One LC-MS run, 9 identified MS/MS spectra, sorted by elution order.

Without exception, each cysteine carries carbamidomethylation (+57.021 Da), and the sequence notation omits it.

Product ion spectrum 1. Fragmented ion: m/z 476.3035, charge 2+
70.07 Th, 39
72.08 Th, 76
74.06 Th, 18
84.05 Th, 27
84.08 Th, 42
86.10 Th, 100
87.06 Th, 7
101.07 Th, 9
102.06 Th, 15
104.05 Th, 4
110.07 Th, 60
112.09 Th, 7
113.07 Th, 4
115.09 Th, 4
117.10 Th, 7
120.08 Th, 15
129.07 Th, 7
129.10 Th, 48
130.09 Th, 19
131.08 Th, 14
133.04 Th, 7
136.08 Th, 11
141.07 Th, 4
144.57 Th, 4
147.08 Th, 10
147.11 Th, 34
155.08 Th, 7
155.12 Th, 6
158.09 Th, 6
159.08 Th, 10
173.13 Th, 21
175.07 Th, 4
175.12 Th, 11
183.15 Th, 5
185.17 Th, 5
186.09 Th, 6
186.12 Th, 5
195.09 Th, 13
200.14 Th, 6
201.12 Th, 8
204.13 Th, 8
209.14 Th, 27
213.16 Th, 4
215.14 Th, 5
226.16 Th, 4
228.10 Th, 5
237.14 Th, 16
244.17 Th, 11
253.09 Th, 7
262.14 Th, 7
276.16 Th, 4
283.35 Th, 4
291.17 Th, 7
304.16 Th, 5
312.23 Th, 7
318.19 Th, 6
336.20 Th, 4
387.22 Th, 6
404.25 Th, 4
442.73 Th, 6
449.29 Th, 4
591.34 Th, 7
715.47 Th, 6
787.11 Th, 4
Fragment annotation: 147.11 y1 +K | 204.13 y2 +G | 291.17 y3 +S | 404.25 y4 +L | 715.47 y7 +VLV | 237.14 b2 +HV | 336.20 b3 +V | 449.29 b4 +L | 129.10 y1-H2O | 130.09 y1-NH3 | 186.12 y2-H2O | 387.22 y4-NH3 | 318.19 b3-H2O | 209.14 a2 | 173.13 internal LS-CO | 185.17 internal VL-CO | 201.12 internal LS | 213.16 internal VL | 312.23 internal VVL | 72.08 immonium V | 84.08 immonium K-NH3 | 86.10 immonium L/I | 110.07 immonium H
Proposed sequence: HVVLVLSGK (firm, 99%)
Calculated monoisotopic mass: 950.5913 Da; Backbone bonds with an ion: 7 of 8; Protein's organism: Dicentrarchus labrax; Neutral mass: 950.592 Da

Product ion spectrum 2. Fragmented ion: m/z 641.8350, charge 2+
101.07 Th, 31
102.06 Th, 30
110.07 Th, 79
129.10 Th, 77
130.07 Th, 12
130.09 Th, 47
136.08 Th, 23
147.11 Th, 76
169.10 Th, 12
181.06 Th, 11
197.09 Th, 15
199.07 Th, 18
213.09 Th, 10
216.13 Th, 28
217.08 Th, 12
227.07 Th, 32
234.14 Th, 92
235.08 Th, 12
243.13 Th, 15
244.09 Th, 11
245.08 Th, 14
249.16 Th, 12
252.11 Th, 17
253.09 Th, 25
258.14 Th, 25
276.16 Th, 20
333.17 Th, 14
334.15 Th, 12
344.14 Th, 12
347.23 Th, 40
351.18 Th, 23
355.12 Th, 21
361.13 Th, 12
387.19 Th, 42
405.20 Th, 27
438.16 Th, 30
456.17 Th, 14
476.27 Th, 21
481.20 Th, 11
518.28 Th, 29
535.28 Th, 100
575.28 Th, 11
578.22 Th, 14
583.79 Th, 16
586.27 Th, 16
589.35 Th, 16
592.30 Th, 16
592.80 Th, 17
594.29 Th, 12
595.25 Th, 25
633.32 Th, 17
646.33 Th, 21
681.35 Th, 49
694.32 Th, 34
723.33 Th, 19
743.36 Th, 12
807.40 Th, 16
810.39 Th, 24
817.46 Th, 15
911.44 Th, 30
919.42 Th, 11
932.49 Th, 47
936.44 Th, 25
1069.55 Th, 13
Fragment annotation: 147.11 y1 +K | 234.14 y2 +S | 347.23 y3 +I | 476.27 y4 +E | 589.35 y5 +L | 817.46 y7 +EV | 932.49 y8 +D | 1069.55 y9 +H | 535.28 y9^2 | 592.30 y10^2 +N | 351.18 b3 +VNH | 595.25 b5 +DE | 694.32 b6 +V | 807.40 b7 +L | 936.44 b8 +E | 129.10 y1-H2O | 130.09 y1-NH3 | 216.13 y2-H2O | 583.79 y10-NH3^2 | 197.09 b2-NH3 | 333.17 b3-H2O | 334.15 b3-NH3 | 578.22 b5-NH3 | 919.42 b8-NH3 | 633.32 parent-NH3^2 | 217.08 internal DE-CO | 227.07 internal DE-H2O | 243.13 internal LE | 245.08 internal DE | 252.11 internal NH | 253.09 internal HD | 344.14 internal DEV | 481.20 internal HDEV | 102.06 immonium E | 110.07 immonium H | 592.80 y10^2 13C
Proposed sequence: VNHDEVLEISK (firm, 99%)
Calculated monoisotopic mass: 1281.6565 Da; Backbone bonds with an ion: 10 of 10; Protein's organism: Dicentrarchus labrax; Neutral mass: 1281.655 Da

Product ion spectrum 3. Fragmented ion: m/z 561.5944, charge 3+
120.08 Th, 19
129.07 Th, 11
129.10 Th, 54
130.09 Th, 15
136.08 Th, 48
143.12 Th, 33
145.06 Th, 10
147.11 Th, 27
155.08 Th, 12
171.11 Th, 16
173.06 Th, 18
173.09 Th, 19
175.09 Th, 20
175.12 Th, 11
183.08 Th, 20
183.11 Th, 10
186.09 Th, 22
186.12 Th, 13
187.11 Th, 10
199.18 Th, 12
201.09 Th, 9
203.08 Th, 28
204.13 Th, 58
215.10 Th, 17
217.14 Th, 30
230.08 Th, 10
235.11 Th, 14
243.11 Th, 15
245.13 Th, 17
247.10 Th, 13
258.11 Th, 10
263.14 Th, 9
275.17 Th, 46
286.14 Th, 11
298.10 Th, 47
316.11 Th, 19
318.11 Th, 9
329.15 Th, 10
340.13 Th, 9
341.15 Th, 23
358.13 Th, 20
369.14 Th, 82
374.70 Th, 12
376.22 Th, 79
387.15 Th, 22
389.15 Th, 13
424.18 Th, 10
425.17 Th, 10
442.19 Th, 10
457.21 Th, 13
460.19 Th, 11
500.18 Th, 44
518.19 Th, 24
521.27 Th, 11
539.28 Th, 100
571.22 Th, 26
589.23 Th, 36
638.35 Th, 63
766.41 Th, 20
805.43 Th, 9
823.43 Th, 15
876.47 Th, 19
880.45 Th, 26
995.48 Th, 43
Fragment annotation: 147.11 y1 +K | 204.13 y2 +G | 275.17 y3 +A | 376.22 y4 +T | 539.28 y5 +Y | 638.35 y6 +V | 766.41 y7 +Q | 823.43 y8 +G | 880.45 y9 +G | 995.48 y10 +D | 201.09 b2 +EA | 316.11 b3 +D | 387.15 b4 +A | 518.19 b5 +M | 589.23 b6 +A | 129.10 y1-H2O | 130.09 y1-NH3 | 186.12 y2-H2O | 187.11 y2-NH3 | 521.27 y5-H2O | 374.70 y7-H2O^2 | 183.08 b2-H2O | 298.10 b3-H2O | 369.14 b4-H2O | 500.18 b5-H2O | 571.22 b6-H2O | 173.09 a2 | 129.07 internal AG | 143.12 internal AV-CO | 145.06 internal DG-CO | 171.11 internal AV | 173.06 internal DG | 175.09 internal AM-CO | 186.09 internal GQ | 203.08 internal AM | 215.10 internal VD | 230.08 internal DGG | 243.11 internal GGQ | 258.11 internal ADA | 263.14 internal VY | 286.14 internal AVD | 318.11 internal DAM | 329.15 internal VDGG | 358.13 internal DGGQ | 389.15 internal ADAM | 136.08 immonium Y
Proposed sequence: EADAMAVDGGQVYTAGK (firm, 99%)
Calculated monoisotopic mass: 1681.7618 Da; Backbone bonds with an ion: 15 of 16; Neutral mass: 1681.761 Da

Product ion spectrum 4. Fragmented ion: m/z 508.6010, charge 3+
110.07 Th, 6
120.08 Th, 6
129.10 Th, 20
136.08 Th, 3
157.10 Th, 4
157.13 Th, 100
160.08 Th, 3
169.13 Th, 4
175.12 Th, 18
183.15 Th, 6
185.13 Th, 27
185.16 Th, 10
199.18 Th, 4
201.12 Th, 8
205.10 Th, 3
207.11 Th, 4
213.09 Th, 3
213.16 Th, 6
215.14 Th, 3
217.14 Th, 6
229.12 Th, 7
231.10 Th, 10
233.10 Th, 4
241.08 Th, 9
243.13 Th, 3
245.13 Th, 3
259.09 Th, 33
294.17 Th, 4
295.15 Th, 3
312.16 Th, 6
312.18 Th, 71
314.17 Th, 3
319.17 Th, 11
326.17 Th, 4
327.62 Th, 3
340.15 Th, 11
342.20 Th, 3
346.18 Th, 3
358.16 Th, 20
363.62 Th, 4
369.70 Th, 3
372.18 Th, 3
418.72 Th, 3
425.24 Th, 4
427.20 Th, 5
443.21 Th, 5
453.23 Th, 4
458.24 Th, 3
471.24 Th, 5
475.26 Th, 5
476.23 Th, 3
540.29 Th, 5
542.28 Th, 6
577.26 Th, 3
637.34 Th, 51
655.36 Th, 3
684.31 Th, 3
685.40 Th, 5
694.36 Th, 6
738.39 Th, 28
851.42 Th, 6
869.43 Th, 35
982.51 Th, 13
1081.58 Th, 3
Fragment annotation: 175.12 y1 +R | 312.18 y2 +H | 427.20 y3 +D | 540.29 y4 +L | 637.34 y5 +P | 319.17 y5^2 | 738.39 y6 +T | 369.70 y6^2 | 869.43 y7 +M | 982.51 y8 +I | 1081.58 y9 +V | 185.13 b2 +AI | 314.17 b3 +E | 443.21 b4 +E | 542.28 b5 +V | 655.36 b6 +I | 294.17 y2-H2O | 295.15 y2-NH3 | 205.10 y3-H2O^2 | 851.42 y7-H2O | 157.13 a2 | 185.16 internal VI-CO | 201.12 internal EV-CO | 213.16 internal VI | 215.14 internal IE-CO | 217.14 internal IM-CO | 229.12 internal EV | 231.10 internal EE-CO | 233.10 internal MT | 241.08 internal EE-H2O | 243.13 internal IE | 245.13 internal IM | 259.09 internal EE | 326.17 internal PLD | 340.15 internal EEV-H2O | 342.20 internal EVI | 346.18 internal IMT | 358.16 internal EEV | 372.18 internal IEE | 471.24 internal IEEV | 110.07 immonium H
Proposed sequence: AIEEVIMTPLDHR (firm, 99%)
Calculated monoisotopic mass: 1522.7814 Da; Backbone bonds with an ion: 11 of 12; Protein's organism: Dicentrarchus labrax; Neutral mass: 1522.781 Da

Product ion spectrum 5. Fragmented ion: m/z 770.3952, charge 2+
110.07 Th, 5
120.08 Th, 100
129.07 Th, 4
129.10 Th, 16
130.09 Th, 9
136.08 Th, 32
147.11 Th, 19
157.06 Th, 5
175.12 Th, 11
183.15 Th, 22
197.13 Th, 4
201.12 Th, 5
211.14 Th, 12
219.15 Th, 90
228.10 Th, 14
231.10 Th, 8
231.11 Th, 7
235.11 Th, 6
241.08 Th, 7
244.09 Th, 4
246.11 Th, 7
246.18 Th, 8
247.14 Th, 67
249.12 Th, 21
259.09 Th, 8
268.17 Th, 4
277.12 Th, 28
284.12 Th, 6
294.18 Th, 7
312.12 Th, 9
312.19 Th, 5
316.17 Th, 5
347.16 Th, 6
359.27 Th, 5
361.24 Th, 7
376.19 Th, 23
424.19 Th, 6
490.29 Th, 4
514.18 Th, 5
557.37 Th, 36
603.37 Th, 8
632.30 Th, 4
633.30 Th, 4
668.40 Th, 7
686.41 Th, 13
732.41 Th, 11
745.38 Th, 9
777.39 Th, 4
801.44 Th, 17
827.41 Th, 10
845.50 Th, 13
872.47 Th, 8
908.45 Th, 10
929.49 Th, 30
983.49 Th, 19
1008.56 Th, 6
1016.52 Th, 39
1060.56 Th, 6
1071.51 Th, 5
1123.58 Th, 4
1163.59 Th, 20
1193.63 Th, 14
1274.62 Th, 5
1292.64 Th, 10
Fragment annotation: 147.11 y1 +K | 246.18 y2 +V | 359.27 y3 +L | 557.37 y5 +PT | 686.41 y6 +E | 801.44 y7 +D | 872.47 y8 +A | 929.49 y9 +G | 1016.52 y10 +S | 1163.59 y11 +F | 1292.64 y12 +E | 247.14 b2 +VF | 376.19 b3 +E | 129.10 y1-H2O | 130.09 y1-NH3 | 668.40 y6-H2O | 1274.62 y12-H2O | 219.15 a2 | 129.07 internal GA | 235.11 internal FS | 244.09 internal GAD | 249.12 internal FE-CO | 277.12 internal FE | 294.18 internal PTL-H2O | 312.19 internal PTL | 424.19 internal FEF | 120.08 immonium F
Proposed sequence: VFEFSGADEPTLVK at M+1 (good, 90%)
Calculated monoisotopic mass: 1537.7664 Da; Backbone bonds with an ion: 11 of 13; Neutral mass: 1538.776 Da (M+1 peak)

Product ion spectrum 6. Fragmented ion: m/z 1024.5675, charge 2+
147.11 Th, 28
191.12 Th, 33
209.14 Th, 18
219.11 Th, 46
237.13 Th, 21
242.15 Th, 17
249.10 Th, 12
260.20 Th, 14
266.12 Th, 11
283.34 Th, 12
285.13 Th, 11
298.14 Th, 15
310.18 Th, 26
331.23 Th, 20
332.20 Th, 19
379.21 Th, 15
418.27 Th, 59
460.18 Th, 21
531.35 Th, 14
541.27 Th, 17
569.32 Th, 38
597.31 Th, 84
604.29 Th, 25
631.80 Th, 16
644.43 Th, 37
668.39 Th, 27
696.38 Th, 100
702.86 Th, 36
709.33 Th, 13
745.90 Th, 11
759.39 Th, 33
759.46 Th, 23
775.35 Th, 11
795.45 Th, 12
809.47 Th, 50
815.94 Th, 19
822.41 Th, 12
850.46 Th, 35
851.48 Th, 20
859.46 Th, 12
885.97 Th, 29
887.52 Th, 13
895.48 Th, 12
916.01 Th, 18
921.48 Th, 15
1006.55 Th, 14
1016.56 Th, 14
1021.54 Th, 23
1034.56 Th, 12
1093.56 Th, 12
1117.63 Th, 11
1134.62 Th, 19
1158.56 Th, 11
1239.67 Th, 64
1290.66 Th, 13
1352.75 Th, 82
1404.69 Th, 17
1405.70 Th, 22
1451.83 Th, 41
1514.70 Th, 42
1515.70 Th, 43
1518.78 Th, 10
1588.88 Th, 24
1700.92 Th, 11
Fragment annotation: 147.11 y1 +K | 260.20 y2 +I | 331.23 y3 +A | 418.27 y4 +S | 531.35 y5 +L | 644.43 y6 +L | 759.46 y7 +D | 887.52 y8 +Q | 1239.67 y11 +SQH | 1352.75 y12 +L | 1451.83 y13 +V | 1588.88 y14 +H | 219.11 b2 +AF | 332.20 b3 +L | 597.31 b5 +QH | 696.38 b6 +V | 809.47 b7 +L | 1404.69 b12 | 702.86 b12^2 | 759.39 b13^2 +L | 815.94 b14^2 +L | 859.46 b15^2 +S | 1134.62 y10-H2O | 1006.55 b9-H2O | 885.97 b16-H2O^2 | 191.12 a2 | 569.32 a5 | 668.39 a6 | 209.14 internal HV-CO | 237.13 internal HV | 242.15 internal LQ | 266.12 internal QH | 379.21 internal LQH | 1405.70 b12 13C
Proposed sequence: AFLQHVLSQHQDLLSAIK (firm, 99%)
Calculated monoisotopic mass: 2047.1215 Da; Backbone bonds with an ion: 14 of 17; Protein's organism: Dicentrarchus labrax; Neutral mass: 2047.120 Da

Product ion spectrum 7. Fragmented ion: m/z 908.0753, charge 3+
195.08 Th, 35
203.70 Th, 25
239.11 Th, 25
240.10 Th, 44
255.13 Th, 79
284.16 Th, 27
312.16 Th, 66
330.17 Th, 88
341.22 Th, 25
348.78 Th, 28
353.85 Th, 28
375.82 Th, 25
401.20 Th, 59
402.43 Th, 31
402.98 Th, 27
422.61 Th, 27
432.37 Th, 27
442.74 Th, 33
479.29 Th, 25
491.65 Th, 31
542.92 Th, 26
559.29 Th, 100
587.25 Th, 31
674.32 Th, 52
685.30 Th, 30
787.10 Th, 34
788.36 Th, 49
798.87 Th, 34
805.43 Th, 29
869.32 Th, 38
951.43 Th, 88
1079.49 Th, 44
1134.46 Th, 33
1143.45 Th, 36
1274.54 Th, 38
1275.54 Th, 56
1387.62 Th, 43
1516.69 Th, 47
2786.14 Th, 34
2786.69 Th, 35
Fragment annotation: 559.29 y5 | 674.32 y6 +D | 788.36 y7 +N | 951.43 y8 +Y | 1079.49 y9 +Q | 330.17 b3 +(ac)-TSV | 401.20 b4 +A | 1274.54 b11 | 1387.62 b12 +I | 312.16 b3-H2O | 1275.54 b11 13C
Proposed sequence: (ac)-TSVAAEFEHMEIQQQYNDGVNNR (good, 90%)
Calculated monoisotopic mass: 2721.2089 Da; Backbone bonds with an ion: 9 of 22; Protein's organism: Dicentrarchus labrax; Neutral mass: 2721.204 Da

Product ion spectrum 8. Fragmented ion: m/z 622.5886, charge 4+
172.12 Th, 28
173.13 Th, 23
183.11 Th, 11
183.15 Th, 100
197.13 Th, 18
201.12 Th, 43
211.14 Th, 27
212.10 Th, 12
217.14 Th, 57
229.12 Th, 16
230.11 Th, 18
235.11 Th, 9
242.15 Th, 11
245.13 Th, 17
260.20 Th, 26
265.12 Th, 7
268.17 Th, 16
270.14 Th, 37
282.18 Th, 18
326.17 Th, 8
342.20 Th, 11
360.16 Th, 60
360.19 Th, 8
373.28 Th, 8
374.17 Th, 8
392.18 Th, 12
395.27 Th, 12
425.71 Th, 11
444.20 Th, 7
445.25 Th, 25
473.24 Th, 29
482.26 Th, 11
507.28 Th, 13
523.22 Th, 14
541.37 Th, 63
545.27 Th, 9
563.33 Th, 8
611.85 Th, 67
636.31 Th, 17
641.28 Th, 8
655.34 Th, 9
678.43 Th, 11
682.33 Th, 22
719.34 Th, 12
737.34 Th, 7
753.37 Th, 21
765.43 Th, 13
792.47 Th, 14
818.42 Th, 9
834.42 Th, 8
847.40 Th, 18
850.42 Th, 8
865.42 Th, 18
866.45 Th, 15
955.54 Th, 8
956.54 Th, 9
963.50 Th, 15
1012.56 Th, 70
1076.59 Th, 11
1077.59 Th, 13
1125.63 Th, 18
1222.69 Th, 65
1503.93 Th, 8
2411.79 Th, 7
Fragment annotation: 260.20 y2 +LK | 373.28 y3 +L | 541.37 y5 +PA | 678.43 y6 +H | 792.47 y7 +N | 955.54 y8 +Y | 1012.56 y9 +G | 1125.63 y10 +I | 563.33 y10^2 | 1222.69 y11 +P | 611.85 y11^2 | 245.13 b2 +ML | 360.16 b3 +D | 473.24 b4 +I | 636.31 b5 +Y | 865.42 b7 +TQ | 719.34 b6-H2O | 847.40 b7-H2O | 217.14 a2 | 445.25 a4 | 173.13 internal IS-CO | 183.11 internal IS-H2O | 183.15 internal IP-CO | 201.12 internal IS | 211.14 internal IP | 212.10 internal TQ-H2O | 229.12 internal LD | 230.11 internal TQ | 242.15 internal QI | 265.12 internal YT | 268.17 internal PIG | 282.18 internal PAL | 342.20 internal LDI | 392.18 internal DIY | 395.27 internal PALL | 545.27 internal PIGYN | 682.33 internal PIGYNH | 956.54 y8 13C
Proposed sequence: MLDIYTQISSIPIGYNHPALLK (firm, 99%)
Calculated monoisotopic mass: 2486.3243 Da; Backbone bonds with an ion: 14 of 21; Protein's organism: Dicentrarchus labrax; Neutral mass: 2486.325 Da

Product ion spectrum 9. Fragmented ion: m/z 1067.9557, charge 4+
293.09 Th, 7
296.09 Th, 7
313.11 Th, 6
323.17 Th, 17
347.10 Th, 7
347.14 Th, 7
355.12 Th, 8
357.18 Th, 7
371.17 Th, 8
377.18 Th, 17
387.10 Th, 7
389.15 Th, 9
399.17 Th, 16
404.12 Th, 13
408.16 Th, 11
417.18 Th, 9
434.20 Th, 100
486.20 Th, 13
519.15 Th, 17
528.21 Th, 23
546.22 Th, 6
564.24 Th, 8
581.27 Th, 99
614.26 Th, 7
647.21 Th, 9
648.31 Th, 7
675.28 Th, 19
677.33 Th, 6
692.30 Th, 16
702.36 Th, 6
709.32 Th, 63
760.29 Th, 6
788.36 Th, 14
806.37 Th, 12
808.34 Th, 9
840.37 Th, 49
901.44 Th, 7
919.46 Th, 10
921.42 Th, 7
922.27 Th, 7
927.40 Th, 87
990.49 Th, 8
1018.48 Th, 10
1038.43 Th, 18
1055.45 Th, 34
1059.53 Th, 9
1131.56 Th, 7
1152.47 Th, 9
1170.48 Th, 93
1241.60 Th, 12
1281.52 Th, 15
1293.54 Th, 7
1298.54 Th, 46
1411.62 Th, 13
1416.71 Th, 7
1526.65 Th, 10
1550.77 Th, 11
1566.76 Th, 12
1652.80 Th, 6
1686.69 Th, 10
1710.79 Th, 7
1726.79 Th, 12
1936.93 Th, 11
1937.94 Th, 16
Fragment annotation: 377.18 y3 +SDR | 434.20 y4 +G | 581.27 y5 +F | 709.32 y6 +Q | 840.37 y7 +M | 927.40 y8 +S | 1055.45 y9 +Q | 1170.48 y10 +D | 1298.54 y11 +Q | 1411.62 y12 +L | 1526.65 y13 +D | 1686.69 y14 +C | 417.18 b4 | 546.22 b5 +E | 806.37 b7 +FL | 919.46 b8 +L | 990.49 b9 +A | 1241.60 b11 +NH | 1566.76 b14 +PLD | 1726.79 b15 +C | 1936.93 b17 +PI | 564.24 y5-NH3 | 692.30 y6-NH3 | 1038.43 y9-NH3 | 1152.47 y10-H2O | 1281.52 y11-NH3 | 399.17 b4-H2O | 528.21 b5-H2O | 675.28 b6-H2O | 788.36 b7-H2O | 901.44 b8-H2O | 347.10 internal GEC | 347.14 internal QSM | 357.18 internal DLQ | 371.17 internal CPI | 389.15 internal LDC | 404.12 internal CDQ | 408.16 internal MEF | 486.20 internal PLDC | 614.26 internal PICDQ | 1937.94 b17 13C
Proposed sequence: EGVMEFLLANHPLDCPICDQGGECDLQDQSMQFGSDR (firm, 99%)
Calculated monoisotopic mass: 4267.8014 Da; Backbone bonds with an ion: 21 of 36; Neutral mass: 4267.794 Da

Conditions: Sample from Dicentrarchus labrax. The proteins underwent trypsin digestion. The instrument used was Q Exactive.